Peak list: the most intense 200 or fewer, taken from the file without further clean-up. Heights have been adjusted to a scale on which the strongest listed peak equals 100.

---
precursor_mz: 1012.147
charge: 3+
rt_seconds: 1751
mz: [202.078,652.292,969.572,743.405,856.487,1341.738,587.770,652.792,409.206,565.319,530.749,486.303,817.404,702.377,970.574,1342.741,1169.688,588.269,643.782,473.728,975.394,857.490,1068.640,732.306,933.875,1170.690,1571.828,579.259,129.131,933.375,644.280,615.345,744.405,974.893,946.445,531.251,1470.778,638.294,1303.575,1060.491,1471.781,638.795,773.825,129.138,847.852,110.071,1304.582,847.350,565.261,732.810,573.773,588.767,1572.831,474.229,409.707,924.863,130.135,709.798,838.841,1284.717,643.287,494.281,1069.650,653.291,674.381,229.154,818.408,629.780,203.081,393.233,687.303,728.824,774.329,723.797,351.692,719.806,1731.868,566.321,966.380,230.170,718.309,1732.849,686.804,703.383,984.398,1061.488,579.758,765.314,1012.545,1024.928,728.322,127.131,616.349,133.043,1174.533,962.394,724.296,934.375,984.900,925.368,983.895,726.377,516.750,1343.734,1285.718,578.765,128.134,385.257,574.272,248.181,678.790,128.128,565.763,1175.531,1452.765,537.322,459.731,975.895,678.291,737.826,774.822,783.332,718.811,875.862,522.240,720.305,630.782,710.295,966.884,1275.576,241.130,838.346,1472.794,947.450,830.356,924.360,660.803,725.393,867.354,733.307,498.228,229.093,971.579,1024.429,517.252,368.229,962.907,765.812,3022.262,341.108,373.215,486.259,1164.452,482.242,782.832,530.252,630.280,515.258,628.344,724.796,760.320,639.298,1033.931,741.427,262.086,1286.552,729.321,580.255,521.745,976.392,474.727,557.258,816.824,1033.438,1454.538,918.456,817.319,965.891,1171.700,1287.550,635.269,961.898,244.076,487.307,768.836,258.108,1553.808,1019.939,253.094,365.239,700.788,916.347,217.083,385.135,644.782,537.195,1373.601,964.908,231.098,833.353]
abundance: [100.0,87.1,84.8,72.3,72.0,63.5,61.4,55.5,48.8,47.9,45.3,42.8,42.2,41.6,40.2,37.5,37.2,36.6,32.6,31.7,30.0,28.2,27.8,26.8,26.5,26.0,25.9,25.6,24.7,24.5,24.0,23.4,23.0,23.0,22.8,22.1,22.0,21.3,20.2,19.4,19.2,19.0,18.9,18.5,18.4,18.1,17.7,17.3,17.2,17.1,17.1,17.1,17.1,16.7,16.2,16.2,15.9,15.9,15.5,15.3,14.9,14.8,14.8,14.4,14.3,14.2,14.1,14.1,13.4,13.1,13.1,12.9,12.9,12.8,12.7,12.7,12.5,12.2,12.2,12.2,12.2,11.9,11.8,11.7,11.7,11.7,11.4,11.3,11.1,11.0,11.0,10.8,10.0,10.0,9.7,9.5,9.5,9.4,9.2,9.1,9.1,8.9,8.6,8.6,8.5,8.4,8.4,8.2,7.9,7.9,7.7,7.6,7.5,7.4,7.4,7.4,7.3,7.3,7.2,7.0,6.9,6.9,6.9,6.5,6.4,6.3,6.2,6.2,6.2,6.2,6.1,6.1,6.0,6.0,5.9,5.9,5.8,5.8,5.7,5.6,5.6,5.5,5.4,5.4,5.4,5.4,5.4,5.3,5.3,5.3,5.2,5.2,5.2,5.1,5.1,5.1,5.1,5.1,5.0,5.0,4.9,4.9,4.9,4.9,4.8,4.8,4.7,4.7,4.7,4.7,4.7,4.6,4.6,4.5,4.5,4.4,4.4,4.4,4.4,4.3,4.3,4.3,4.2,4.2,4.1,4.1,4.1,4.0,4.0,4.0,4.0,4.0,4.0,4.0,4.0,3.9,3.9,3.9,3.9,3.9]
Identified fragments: 229.154 (y2); 385.257 (y3); 486.303 (y4); 615.345 (y5); 743.405 (y6); 856.487 (y7); 969.572 (y8); 1068.640 (y9); 1169.688 (y10); 1284.717 (y11); 1341.738 (y12); 1470.778 (y13); 1571.828 (y14); 1731.868 (y15); 393.233 (b1); 494.281 (b2); 565.319 (b3); 702.377 (b4); 351.692 (b4(2+)); 817.404 (b5); 409.206 (b5(2+)); 946.445 (b6); 473.728 (b6(2+)); 1060.491 (b7); 530.749 (b7(2+)); 1174.533 (b8); 587.770 (b8(2+)); 1303.575 (b9); 652.292 (b9(2+)); 732.306 (b10(2+)); 782.832 (b11(2+)); 847.350 (b12(2+)); 875.862 (b13(2+)); 933.375 (b14(2+)); 983.895 (b15(2+)); 1033.438 (b16(2+)); 368.229 (y3-17); 725.393 (y6-18); 726.377 (y6-17); 1452.765 (y13-18); 1553.808 (y14-18); 521.745 (b7-18(2+)); 522.240 (b7-17(2+)); 578.765 (b8-18(2+)); 579.259 (b8-17(2+)); 1286.552 (b9-17); 643.287 (b9-18(2+)); 643.782 (b9-17(2+)); 723.797 (b10-17(2+)); 773.825 (b11-18(2+)); 838.346 (b12-18(2+)); 838.841 (b12-17(2+)); 867.354 (b13-17(2+)); 924.863 (b14-17(2+)); 974.893 (b15-18(2+)); 975.394 (b15-17(2+)); 1024.429 (b16-18(2+)); 1024.928 (b16-17(2+)); 365.239 (a1); 537.322 (a3); 674.381 (a4); 918.456 (a6); 1275.576 (a9); 217.083 (int DT); 229.093 (int NN); 231.098 (int TE); 244.076 (int C[Carbamidomethyl]T-18); 253.094 (int HD); 258.108 (int QE); 262.086 (int C[Carbamidomethyl]T); 515.258 (int QETR); 110.071 (imm(H)); 133.043 (imm(C(cam))); 230.170 (whole tag); 127.131 (tag reporter); 128.128 (tag reporter); 128.134 (tag reporter); 129.131 (tag reporter); 129.138 (tag reporter); 130.135 (tag reporter); 409.707 (b5(2+) M+1); 474.229 (b6(2+) M+1); 474.727 (b6(2+) M+2); 487.307 (y4 M+1); 531.251 (b7(2+) M+1); 566.321 (b3 M+1); 579.758 (b8-17(2+) M+1); 580.255 (b8-17(2+) M+2); 588.269 (b8(2+) M+1); 588.767 (b8(2+) M+2); 616.349 (y5 M+1); 644.280 (b9-17(2+) M+1); 644.782 (b9-17(2+) M+2); 652.792 (b9(2+) M+1); 653.291 (b9(2+) M+2); 703.383 (b4 M+1); 724.296 (b10-17(2+) M+1); 724.796 (b10-17(2+) M+2); 732.810 (b10(2+) M+1); 733.307 (b10(2+) M+2); 744.405 (y6 M+1); 774.329 (b11-18(2+) M+1); 783.332 (b11(2+) M+1); 818.408 (b5 M+1); 847.852 (b12(2+) M+1); 857.490 (y7 M+1); 925.368 (b14-17(2+) M+1); 933.875 (b14(2+) M+1); 934.375 (b14(2+) M+2); 947.450 (b6 M+1); 970.574 (y8 M+1); 971.579 (y8 M+2); 975.895 (b15-17(2+) M+1); 976.392 (b15-17(2+) M+2); 984.398 (b15(2+) M+1); 984.900 (b15(2+) M+2); 1033.931 (b16(2+) M+1); 1061.488 (b7 M+1); 1069.650 (y9 M+1); 1170.690 (y10 M+1); 1171.700 (y10 M+2); 1175.531 (b8 M+1); 1285.718 (y11 M+1); 1287.550 (b9-17 M+1); 1304.582 (b9 M+1); 1342.741 (y12 M+1); 1343.734 (y12 M+2); 1471.781 (y13 M+1); 1472.794 (y13 M+2); 1572.831 (y14 M+1)
Rank 1: [TMT6plex]-YTAHDENNEC[Carbamidomethyl]TEGDTVLIQETRPL
Probability correct: 99%
Mods: a TMT 6/10/11-plex tag on the N-terminus and carbamidomethylation on C10 | Elemental formula: C124[13C]4H201N34[15N]O48S | Bond coverage: 22 of 23 | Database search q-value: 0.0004 | From protein: Small ribosomal subunit protein uS17 (rpsQ, A0A1Z3W7D3) | Peptide ends: one end was not made by the enzyme | Residues the ladder does not order: P23-L24

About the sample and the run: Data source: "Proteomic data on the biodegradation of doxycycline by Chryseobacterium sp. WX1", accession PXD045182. Taxon: Chryseobacterium sp. P567. Experimental condition: strain: WX1; material: cells; time: 24 h; medium: doxycycline degradation medium. The enzyme used for digestion was trypsin. Data were collected with HCD fragmentation on Orbitrap Exploris 480.